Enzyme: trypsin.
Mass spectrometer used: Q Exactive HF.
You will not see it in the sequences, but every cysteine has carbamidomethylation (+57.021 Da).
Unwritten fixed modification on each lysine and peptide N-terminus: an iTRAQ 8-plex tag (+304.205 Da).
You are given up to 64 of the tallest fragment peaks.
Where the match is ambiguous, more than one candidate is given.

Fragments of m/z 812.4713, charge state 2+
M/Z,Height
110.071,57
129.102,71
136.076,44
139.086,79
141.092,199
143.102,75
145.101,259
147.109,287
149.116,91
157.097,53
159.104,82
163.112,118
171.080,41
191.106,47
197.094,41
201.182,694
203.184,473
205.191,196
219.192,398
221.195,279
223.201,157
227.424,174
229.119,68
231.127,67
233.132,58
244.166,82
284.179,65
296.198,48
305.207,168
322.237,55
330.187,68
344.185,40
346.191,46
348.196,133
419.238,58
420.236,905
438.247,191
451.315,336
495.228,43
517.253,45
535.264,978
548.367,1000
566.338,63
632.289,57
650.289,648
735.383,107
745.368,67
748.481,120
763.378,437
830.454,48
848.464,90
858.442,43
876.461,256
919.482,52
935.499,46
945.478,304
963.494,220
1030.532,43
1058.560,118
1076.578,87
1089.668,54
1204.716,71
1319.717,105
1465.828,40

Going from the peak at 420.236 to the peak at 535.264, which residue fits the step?
Delta = 115.028; match: asparagine (N) with deamidation (residue mass 115.027).

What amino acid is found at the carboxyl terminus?
K, lysine.

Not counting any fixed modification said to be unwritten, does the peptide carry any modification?
Yes. To report: deamidation on N2.

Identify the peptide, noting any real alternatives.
{"DN(deam)DLISLPK": "99%"}

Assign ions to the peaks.
DL internal = 229.12 | b(1)+ = 420.24 | y(1)+ = 451.32 | b(2)-H2O+ = 517.25 | b(2)+ = 535.26 | y(2)+ = 548.37 | b(3)-H2O+ = 632.29 | b(3)+ = 650.29 | a(4)+ = 735.38 | b(4)-H2O+ = 745.37 | y(4)+ = 748.48 | b(4)+ = 763.38 | a(5)+ = 848.46 | b(5)-H2O+ = 858.44 | b(5)+ = 876.46 | a(6)+ = 935.50 | b(6)-H2O+ = 945.48 | b(6)+ = 963.49 | b(7)-H2O+ = 1058.56 | b(7)+ = 1076.58 | y(7)+ = 1089.67 | y(8)+ = 1204.72

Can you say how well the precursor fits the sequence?
The calculated value is m/z 812.4743, and the resulting error is -3.7 ppm.

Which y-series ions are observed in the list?
y1, y2, y4, y7 and y8.

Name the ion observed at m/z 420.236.
For m/z 420.236, the assignment is b(1)+: the first residue (D), charge 1+.

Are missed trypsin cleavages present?
Count: 0.